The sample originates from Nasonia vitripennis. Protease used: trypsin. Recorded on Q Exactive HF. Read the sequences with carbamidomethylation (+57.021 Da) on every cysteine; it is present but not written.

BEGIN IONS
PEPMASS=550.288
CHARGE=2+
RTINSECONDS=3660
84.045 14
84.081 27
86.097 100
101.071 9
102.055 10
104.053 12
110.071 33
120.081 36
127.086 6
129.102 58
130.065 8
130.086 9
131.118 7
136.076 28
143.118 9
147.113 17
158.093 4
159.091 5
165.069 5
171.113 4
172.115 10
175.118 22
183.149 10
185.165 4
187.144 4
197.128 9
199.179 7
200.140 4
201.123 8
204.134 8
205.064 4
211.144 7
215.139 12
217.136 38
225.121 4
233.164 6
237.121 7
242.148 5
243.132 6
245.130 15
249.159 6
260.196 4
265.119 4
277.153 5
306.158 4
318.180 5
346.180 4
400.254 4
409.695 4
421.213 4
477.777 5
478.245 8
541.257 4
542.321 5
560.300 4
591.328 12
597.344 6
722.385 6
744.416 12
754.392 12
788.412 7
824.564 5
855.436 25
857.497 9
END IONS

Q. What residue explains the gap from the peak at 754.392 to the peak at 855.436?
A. The gap amounts to 101.044; the matching residue is threonine (T) at residue mass 101.048.

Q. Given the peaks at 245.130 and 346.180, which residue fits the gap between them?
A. The step is 101.050; threonine (T) has residue mass 101.048 and matches it.

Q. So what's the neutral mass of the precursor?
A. 1098.561 Da, found by subtracting 1.00728 from the m/z and multiplying the difference by 2.

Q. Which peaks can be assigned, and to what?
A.
imm(L/I)	86.097
imm(M)	104.053
imm(Y)	136.076
y1-NH3	158.093
y1	175.118
a2	217.136
b2	245.130
b3	346.180
y4	478.245
y5	591.328
y6	754.392
y7	855.436

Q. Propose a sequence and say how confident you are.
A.
1. MLTYLMTAR | almost certain, 99%

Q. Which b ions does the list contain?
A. b2 and b3.

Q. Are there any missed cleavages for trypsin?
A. None present.

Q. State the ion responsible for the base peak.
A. m/z: 86.097 | Ion: imm(L/I) | Description: the immonium ion of leucine or isoleucine